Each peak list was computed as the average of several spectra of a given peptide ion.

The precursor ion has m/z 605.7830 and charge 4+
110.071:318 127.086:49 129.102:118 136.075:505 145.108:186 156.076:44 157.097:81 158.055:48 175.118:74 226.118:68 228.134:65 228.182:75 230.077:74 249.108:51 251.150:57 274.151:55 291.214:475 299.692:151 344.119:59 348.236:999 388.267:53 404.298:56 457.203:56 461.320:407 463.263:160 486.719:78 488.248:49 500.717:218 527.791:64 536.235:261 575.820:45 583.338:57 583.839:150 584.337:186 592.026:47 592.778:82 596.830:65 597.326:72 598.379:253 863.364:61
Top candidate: (+144.10)-LDDNTC(+57.02)HAIC(+57.02)TYSVYDGK(+144.10)
ID confidence: probable
Calculated mass: 2419.1028 Da | Share of listed intensity explained: 57% | Bonds covered: 8 of 17 | From protein: Inosine triphosphate pyrophosphatase (MAL7P1.110, Q8IBP3) | Protein's organism: Plasmodium falciparum | Residues the ladder does not order: L1-D3, N4-C6, C10-Y15
Explained peaks: 291.21 = y1 | 348.24 = y2 | 463.26 = y3 | 488.25 = b3 | 863.36 = b6 | 500.72 = b7 2+ | 536.24 = b8 2+ | 592.78 = b9 2+ | 230.08 = DN internal | 110.07 = immonium H | 136.08 = immonium Y | 145.11 = whole tag

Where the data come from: In terms of species, the sample is from Plasmodium falciparum. Note that fragmentation was by HCD.